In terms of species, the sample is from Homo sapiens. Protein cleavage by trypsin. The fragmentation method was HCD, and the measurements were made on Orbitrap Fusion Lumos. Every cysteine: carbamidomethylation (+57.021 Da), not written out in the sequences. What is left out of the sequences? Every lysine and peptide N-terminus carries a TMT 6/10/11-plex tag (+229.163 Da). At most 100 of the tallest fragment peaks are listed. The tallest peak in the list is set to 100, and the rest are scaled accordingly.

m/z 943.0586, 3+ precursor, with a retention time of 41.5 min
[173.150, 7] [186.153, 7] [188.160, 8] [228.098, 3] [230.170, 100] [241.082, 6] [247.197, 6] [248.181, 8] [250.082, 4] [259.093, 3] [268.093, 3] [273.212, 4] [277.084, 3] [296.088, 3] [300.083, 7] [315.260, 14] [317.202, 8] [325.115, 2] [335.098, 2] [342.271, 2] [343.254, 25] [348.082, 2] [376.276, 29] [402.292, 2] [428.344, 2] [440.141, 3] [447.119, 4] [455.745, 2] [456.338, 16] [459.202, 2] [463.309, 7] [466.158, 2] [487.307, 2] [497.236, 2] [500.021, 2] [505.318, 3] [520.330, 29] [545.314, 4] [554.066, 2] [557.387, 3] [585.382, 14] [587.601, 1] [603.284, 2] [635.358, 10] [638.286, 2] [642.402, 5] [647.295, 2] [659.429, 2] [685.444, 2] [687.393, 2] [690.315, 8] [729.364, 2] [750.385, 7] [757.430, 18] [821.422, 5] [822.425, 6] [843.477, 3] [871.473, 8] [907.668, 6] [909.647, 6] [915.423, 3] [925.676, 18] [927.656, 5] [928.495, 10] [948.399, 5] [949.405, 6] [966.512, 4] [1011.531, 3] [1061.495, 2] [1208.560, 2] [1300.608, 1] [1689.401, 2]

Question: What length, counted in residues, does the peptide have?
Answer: 21 residues in total.

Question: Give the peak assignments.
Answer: 376.276 (y(1) +K) | 463.309 (y(2) +S) | 520.330 (y(3) +G) | 635.358 (y(4) +D) | 750.385 (y(5) +D) | 821.422 (y(6) +A) | 1208.560 (y(9) +EEE) | 343.254 (b(1) +I) | 456.338 (b(2) +L) | 585.382 (b(3) +E) | 642.402 (b(4) +G) | 757.430 (b(5) +D) | 871.473 (b(6) +N) | 928.495 (b(7) +G) | 1061.495 (y(8)-H2O) | 1011.531 (b(8)-CH4SO) | 315.260 (a(1)) | 428.344 (a(2)) | 557.387 (a(3)) | 843.477 (a(6)) | 230.170 (whole tag)

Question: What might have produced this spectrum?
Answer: ILEGDNGM[Oxidation]DS[Phospho]DM[Oxidation]EEEADDGSK 0.99

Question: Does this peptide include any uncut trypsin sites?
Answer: Count: 0.

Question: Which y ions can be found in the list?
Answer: y1, y2, y3, y4, y5, y6 and y9.

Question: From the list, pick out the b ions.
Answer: b1, b2, b3, b4, b5, b6 and b7.